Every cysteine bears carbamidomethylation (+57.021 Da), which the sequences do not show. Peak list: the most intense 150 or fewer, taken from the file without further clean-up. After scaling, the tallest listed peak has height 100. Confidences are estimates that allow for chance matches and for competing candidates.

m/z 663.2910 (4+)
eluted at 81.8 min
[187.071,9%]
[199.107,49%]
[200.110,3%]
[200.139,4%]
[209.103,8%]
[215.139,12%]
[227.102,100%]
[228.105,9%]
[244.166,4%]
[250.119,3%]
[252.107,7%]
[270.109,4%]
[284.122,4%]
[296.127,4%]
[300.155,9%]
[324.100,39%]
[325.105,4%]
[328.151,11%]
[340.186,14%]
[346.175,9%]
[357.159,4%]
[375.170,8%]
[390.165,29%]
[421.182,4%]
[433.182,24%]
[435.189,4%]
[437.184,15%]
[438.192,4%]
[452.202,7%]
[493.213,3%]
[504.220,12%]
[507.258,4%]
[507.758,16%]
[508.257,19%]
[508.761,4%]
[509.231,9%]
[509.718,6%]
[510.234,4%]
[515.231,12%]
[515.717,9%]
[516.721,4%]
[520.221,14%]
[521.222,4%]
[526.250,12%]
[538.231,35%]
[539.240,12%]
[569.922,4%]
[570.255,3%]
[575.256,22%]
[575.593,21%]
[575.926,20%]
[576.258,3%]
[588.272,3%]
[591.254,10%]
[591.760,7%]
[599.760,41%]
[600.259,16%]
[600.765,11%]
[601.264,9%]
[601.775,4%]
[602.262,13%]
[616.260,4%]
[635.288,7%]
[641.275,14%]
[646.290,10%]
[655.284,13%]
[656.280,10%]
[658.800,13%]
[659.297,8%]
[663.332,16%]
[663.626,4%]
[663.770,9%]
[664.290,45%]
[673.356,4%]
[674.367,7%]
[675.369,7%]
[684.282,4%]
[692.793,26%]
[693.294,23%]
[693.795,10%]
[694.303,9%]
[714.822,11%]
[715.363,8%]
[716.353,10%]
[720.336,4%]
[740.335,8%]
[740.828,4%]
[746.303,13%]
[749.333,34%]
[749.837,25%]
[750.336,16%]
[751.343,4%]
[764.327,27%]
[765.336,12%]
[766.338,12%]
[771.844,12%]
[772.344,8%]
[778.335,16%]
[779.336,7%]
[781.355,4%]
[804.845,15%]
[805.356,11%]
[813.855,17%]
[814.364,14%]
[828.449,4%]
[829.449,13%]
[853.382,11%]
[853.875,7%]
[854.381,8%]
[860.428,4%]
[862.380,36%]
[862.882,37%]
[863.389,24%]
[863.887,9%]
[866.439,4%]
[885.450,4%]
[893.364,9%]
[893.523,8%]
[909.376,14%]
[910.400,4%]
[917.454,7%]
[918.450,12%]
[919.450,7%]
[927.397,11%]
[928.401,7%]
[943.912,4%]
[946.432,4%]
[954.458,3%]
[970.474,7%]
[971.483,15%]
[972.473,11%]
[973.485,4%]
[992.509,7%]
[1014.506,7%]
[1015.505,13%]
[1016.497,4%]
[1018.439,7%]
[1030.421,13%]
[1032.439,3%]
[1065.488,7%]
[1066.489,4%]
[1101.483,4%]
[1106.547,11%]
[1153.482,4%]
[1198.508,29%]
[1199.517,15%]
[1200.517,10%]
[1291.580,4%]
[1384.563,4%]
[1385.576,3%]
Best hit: YCLTPEYPELGEPAHN(+0.98)HHAHNY [99%]
PTMs: deamidation on N16 | Calculated monoisotopic mass: 2649.1343 Da | Backbone bonds with an ion: 17 of 21 | Measured neutral mass: 2649.135 Da
What each peak is: 187.071 (internal-GE); 199.107 (internal-TP); 200.110 (internal-TP 13C); 209.103 (internal-AH); 215.139 (internal-LT); 227.102 (internal-PE); 228.105 (internal-PE 13C); 252.107 (internal-HN); 284.122 (internal-GEP); 296.127 (y2); 300.155 (internal-ELG); 324.100 (b2); 325.105 (b2 13C); 328.151 (internal-TPE); 340.186 (internal-PEL); 357.159 (internal-CLT-H2O); 375.170 (internal-CLT); 390.165 (internal-PEY); 421.182 (internal-PAHN(+0.98)); 433.182 (y3); 437.184 (b3); 504.220 (y4); 510.234 (a4); 515.717 (y8^2); 520.221 (b4-H2O); 521.222 (b4-H2O 13C); 526.250 (internal-PELGE); 538.231 (b4); 575.256 (y15^3); 575.593 (y15^3 13C); 575.926 (y15^3 13C2); 576.258 (y15^3 13C3); 599.760 (y10^2); 600.259 (y10^2 13C); 600.765 (y10^2 13C2); 601.264 (y10^2 13C3); 616.260 (internal-PEYPE); 635.288 (b5); 641.275 (y5); 684.282 (y12-NH3^2); 692.793 (y12^2); 693.294 (y12^2 13C); 693.795 (y12^2 13C2); 694.303 (y12^2 13C3); 740.335 (y13-H2O^2); 749.333 (y13^2); 749.837 (y13^2 13C); 750.336 (y13^2 13C2); 764.327 (b6); 765.336 (b6 13C); 766.338 (b6 13C2); 778.335 (y6); 779.336 (y6 13C); 804.845 (y14-H2O^2); 813.855 (y14^2); 814.364 (y14^2 13C); 853.382 (y15-H2O^2); 862.380 (y15^2); 862.882 (y15^2 13C); 863.389 (y15^2 13C2); 863.887 (y15^2 13C3); 893.364 (y7); 909.376 (b7-H2O); 927.397 (b7); 928.401 (b7 13C); 943.912 (y16^2); 1030.421 (y8); 1153.482 (b9); 1198.508 (y10); 1199.517 (y10 13C); 1200.517 (y10 13C2); 1384.563 (y12); 1385.576 (y12 13C)

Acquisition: The sample was sourced from Homo sapiens. Sample details: material: saphenous vein tissue; clinical group: normal saphenous vein; extract: 4 M guanidine hydrochloride extract. Precursors were fragmented using HCD.